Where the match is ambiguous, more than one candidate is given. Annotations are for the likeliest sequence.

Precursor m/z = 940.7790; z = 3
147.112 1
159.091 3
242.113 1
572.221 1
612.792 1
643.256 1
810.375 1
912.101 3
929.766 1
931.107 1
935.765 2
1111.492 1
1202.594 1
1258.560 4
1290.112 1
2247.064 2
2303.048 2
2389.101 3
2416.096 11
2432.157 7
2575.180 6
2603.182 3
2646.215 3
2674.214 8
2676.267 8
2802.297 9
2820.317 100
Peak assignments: no assignments
Peptide call: none found

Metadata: Sampled organism(s): Homo sapiens. The sample: strain: Jurkat T cells with Raji B cells; material: cell lysate; extract: Strep-Tactin affinity purification of PD-1 complexes. Digest: trypsin. MS used: Orbitrap Fusion Lumos. Fragment m/z values are singly charged equivalents where a charge could be assigned, and as recorded otherwise.